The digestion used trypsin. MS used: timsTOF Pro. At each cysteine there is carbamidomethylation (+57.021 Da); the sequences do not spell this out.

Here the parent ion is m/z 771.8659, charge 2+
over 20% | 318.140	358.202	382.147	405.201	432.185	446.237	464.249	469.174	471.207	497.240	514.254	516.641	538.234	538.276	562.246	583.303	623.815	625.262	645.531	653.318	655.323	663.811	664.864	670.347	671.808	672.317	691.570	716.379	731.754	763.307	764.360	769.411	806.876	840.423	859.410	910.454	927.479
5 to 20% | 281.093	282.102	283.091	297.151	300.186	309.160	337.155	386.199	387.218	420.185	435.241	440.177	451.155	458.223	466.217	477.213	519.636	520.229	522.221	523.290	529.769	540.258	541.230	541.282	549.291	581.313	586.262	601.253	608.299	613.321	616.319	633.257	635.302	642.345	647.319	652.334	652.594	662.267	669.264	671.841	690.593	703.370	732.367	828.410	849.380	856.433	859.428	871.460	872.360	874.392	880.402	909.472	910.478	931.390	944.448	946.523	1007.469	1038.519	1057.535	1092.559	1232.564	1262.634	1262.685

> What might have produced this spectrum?
LSNAQGVVSAFSTMM
Confidence in the match: firm, 99%
Other candidates: nothing close

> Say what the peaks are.
b7-NH3: 653.318
b7: 670.347
b8: 769.411
b5: 514.254
b10: 927.479
a4: 358.202
b10-NH3: 910.454
y3: 382.147
y4: 469.174
b9: 856.433
y2: 281.093
b11-NH3: 1057.535
b7-H2O: 652.334
b3-H2O: 297.151
y4-H2O: 451.155
b10-H2O M+1: 910.478
b10-H2O: 909.472
y6-H2O: 669.264
b13: 1262.634
b4: 386.199

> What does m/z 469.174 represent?
That peak, m/z 469.174, is y4: the last 4 residues (STMM), charge 1+.